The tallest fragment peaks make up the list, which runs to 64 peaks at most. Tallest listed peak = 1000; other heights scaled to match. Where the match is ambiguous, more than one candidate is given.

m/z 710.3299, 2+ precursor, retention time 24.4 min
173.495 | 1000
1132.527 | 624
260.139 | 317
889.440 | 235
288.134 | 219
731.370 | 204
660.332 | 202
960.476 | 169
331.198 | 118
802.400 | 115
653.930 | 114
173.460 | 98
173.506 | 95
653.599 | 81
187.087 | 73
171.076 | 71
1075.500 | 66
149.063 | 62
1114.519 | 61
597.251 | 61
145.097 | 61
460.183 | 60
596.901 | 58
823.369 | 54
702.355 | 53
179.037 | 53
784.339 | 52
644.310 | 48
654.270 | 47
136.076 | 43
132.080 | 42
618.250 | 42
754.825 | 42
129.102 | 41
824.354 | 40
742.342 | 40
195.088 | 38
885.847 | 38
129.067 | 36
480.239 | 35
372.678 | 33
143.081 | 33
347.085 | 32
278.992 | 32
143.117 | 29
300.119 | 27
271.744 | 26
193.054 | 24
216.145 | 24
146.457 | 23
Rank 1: TWGDASAAGGGGTPSK
Estimated confidence: very strong
Modifications: none
Calculated monoisotopic mass: 1418.6426 Da
Error: +1.8 ppm
Explained intensity: 49%
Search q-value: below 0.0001
Residues the ladder does not order: T1-W2, G9-T13, P14-K16
Annotated peaks:
129.067: int. AG
129.102: y1-H2O+
143.081: int. AA
260.139: a2+
288.134: b2+
331.198: y3+
460.183: b4+
618.250: b6+
660.332: y8+
731.370: y9+
802.400: y10+
889.440: y11+
960.476: y12+
1075.500: y13+
1114.519: y14-H2O+
1132.527: y14+

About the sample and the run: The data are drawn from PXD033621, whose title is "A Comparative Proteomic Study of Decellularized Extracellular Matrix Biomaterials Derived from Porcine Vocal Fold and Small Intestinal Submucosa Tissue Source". Biological source: Sus scrofa. Experimental condition: material: vocal fold; treatment: decellularized. For digestion, trypsin was used. Instrument: Orbitrap Fusion.